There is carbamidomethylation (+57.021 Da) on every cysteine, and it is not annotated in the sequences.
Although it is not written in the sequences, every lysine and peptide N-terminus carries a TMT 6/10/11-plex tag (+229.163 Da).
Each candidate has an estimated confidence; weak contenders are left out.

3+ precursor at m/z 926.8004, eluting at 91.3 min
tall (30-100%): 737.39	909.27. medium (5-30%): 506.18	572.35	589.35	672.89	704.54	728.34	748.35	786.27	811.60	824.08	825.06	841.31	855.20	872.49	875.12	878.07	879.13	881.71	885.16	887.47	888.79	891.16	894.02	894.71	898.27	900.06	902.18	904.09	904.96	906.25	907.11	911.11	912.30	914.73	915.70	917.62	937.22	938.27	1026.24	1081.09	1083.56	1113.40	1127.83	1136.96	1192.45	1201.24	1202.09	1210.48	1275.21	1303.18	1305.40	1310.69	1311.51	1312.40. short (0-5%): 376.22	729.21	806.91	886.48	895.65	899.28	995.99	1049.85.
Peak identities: 672.89 (y12++) | 737.39 (y13++) | 1049.85 (y20++) | 1136.96 (y22++) | 506.18 (b2) | 824.08 (b6) | 937.22 (b7) | 1305.40 (b11) | 1210.48 (b21++) | 841.31 (y7-NH3) | 898.27 (y8-NH3) | 1113.40 (y10-NH3) | 912.30 (y17-H2O++) | 909.27 (a7) | 1201.24 (y23++ or b21-H2O++) | 825.06 (b6 isotope) | 899.28 (y8-NH3 isotope) | 938.27 (b7 isotope)
Peptide: FESSSGLPGVDETLSQGQSQRPSR
Estimated confidence: 0.90
Monoisotopic mass: 2777.3783 Da; Intensity explained: 45%; Backbone bonds with an ion: 7 of 23

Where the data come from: Organism of origin: Homo sapiens. Experimental condition: run type: fraction series; material: hiPSC-derived pancreatic endocrine cells and adult pancreatic islets (mixed in TMT pool); extract: basic pH reversed-phase peptide fraction. Proteins were subjected to digestion with trypsin. Setup: Orbitrap Fusion, CID. The fragment scans are low resolution (about ±0.5 m/z).